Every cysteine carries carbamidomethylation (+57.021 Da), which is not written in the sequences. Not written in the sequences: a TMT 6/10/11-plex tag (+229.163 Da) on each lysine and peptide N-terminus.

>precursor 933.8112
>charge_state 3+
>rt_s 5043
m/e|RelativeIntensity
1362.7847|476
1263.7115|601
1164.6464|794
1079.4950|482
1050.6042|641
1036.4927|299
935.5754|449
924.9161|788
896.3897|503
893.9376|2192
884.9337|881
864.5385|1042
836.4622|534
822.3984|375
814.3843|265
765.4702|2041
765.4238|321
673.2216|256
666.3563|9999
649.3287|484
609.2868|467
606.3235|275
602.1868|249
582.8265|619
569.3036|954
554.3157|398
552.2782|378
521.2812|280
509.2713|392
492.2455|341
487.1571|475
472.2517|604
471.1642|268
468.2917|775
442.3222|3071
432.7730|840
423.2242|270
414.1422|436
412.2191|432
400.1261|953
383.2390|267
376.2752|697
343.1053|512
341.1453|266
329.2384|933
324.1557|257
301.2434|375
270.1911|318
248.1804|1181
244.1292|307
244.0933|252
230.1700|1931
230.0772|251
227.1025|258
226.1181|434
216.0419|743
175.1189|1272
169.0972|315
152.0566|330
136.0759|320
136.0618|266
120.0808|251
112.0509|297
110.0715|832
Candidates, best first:
  VLPPEVADGGVVDSGVY(+79.97)AVPPPAER: 0.98
Modifications: phosphorylation on Y17
Molecular formula: C120[13C]4H197N29[15N]O41P
Error: +0.8 ppm
Share of listed intensity explained: 70%
Organism: Homo sapiens
Residues the ladder does not order: P3-E5, D13-V16, P22-E24
Peaks accounted for: 136.0759 = immonium Y, 169.0972 = int PA, 175.1189 = y1, 216.0419 = immonium Y(ph), 226.1181 = int SGV-H2O, 227.1025 = int PE, 230.0772 = int DGG, 230.1700 = whole tag, 244.0933 = int ADG, 244.1292 = int SGV, 301.2434 = a1, 324.1557 = int PPE, 329.2384 = b1, 343.1053 = int VY(+79.97), 400.1261 = int GVY(+79.97), 414.1422 = int VY(+79.97)A, 423.2242 = int PPEV, 442.3222 = b2, 471.1642 = int GVY(+79.97)A, 472.2517 = y4, 487.1571 = int SGVY(+79.97), 492.2455 = int PPPAE, 552.2782 = y5-NH3, 569.3036 = y5, 609.2868 = y11-H2O++, 649.3287 = y6-NH3, 666.3563 = y6, 765.4238 = y7, 765.4702 = b5, 836.4622 = y8, 864.5385 = b6, 935.5754 = b7, 1050.6042 = b8, 1079.4950 = y9, 1164.6464 = b10, 1263.7115 = b11, 1362.7847 = b12

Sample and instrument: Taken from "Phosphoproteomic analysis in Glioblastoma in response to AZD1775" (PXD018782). Taxonomy: Homo sapiens. Peptides were produced with trypsin as the protease. Fragmented using HCD.